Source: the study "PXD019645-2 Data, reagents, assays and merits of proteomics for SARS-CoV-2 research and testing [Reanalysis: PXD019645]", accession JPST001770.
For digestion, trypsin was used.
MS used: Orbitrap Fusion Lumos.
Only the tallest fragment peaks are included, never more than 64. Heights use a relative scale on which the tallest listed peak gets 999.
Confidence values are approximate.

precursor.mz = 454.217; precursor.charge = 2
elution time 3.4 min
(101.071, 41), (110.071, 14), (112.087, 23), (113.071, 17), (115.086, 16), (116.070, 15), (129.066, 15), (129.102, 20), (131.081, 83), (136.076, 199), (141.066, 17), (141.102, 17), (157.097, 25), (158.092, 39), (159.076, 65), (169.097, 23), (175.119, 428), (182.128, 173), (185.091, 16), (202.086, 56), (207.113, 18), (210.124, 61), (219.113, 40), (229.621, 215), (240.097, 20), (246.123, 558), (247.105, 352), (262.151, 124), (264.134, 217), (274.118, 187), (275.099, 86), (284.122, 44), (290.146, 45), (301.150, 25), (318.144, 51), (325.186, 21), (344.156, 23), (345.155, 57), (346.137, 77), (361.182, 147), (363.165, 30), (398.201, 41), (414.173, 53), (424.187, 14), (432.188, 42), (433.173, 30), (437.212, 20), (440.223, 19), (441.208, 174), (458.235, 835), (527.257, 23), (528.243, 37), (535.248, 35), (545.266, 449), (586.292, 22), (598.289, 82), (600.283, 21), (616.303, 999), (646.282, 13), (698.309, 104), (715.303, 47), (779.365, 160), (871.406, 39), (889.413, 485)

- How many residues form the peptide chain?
  8 residues in total.

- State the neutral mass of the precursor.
  906.419 Da. Working: subtract the proton mass 1.00728 from the m/z, then multiply by 2.

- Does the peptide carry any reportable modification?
  No.

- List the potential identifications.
  QYASPADR
Confidence in the match: 99%

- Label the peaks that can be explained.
  a1: 101.071
imm(R-NH3): 112.087
internal AS-CO: 131.081
imm(Y): 136.076
internal AS-H2O: 141.066
internal PA-CO: 141.102
internal SP-CO: 157.097
y1-NH3: 158.092
internal AS: 159.076
internal PA: 169.097
y1: 175.119
internal SP: 185.091
y4^2: 229.621
a2: 264.134
b2-H2O: 274.118
b2-NH3: 275.099
internal PAD: 284.122
y2: 290.146
y3-NH3: 344.156
b3-H2O: 345.155
b3-NH3: 346.137
y3: 361.182
b3: 363.165
b4-H2O: 432.188
b4-NH3: 433.173
y4-H2O: 440.223
y4-NH3: 441.208
y4: 458.235
y5-H2O: 527.257
y5-NH3: 528.243
y5: 545.266
y6-H2O: 598.289
y6: 616.303
b7-H2O: 715.303
y7: 779.365

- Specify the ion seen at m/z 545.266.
  m/z 545.266 is due to y5, that is, the last 5 residues (SPADR), charge 1+.

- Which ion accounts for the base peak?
  m/z 616.303 is labelled y6, which refers to the last 6 residues (ASPADR), charge 1+.

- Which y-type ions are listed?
  y1, y2, y3, y4, y5, y6 and y7.